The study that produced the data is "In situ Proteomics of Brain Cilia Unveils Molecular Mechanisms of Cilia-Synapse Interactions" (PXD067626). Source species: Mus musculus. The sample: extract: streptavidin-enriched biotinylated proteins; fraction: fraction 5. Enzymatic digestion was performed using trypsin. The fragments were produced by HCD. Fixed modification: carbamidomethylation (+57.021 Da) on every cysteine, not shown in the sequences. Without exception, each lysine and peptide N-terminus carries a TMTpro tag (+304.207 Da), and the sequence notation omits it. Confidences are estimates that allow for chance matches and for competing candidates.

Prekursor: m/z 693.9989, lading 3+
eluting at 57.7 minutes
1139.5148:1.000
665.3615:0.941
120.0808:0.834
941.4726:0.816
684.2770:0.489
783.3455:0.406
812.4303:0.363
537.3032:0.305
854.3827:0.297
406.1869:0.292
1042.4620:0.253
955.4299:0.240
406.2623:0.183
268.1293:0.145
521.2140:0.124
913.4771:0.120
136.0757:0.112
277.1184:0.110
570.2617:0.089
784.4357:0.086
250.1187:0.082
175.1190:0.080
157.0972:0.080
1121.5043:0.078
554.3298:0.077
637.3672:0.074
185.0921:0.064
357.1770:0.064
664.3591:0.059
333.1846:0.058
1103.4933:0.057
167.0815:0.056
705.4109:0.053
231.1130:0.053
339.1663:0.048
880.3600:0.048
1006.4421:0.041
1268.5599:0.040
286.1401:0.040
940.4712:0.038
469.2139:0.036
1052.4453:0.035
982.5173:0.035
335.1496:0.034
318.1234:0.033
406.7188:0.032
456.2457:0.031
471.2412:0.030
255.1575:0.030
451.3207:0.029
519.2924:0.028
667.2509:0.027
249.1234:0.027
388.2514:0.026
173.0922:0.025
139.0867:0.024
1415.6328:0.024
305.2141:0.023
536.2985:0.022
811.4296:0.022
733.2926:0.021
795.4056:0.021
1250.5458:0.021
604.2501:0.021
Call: TMQFEPSTAVYDACR - almost certain, 99%
Calculated mass: 2078.9726 Da
Mass error: +1.1 ppm
Explained intensity: 90%
Backbone bonds with an ion: 14 of 14
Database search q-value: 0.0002
Protein match: Talin-2 (Tln2, Q71LX4)
Protein's organism: Mus musculus
Order not fixed by the main ion series: none
Fragment annotation: 175.1190 = y1, 335.1496 = y2, 406.1869 = y3, 521.2140 = y4, 684.2770 = y5, 783.3455 = y6, 854.3827 = y7, 955.4299 = y8, 1042.4620 = y9, 1139.5148 = y10, 570.2617 = y10++, 1268.5599 = y11, 1415.6328 = y12, 406.2623 = b1, 537.3032 = b2, 665.3615 = b3, 812.4303 = b4, 941.4726 = b5, 318.1234 = y2-NH3, 667.2509 = y5-NH3, 469.2139 = y8-H2O++, 1121.5043 = y10-H2O, 1250.5458 = y11-H2O, 519.2924 = b2-H2O, 795.4056 = b4-NH3, 637.3672 = a3, 784.4357 = a4, 913.4771 = a5, 157.0972 = internal PS-CO, 167.0815 = internal PS-H2O, 173.0922 = internal TA, 185.0921 = internal PS, 249.1234 = internal FE-CO, 268.1293 = internal PST-H2O, 277.1184 = internal FE, 286.1401 = internal PST, 357.1770 = internal PSTA, 456.2457 = internal PSTAV, 120.0808 = immonium F, 136.0757 = immonium Y, 305.2141 = tag ion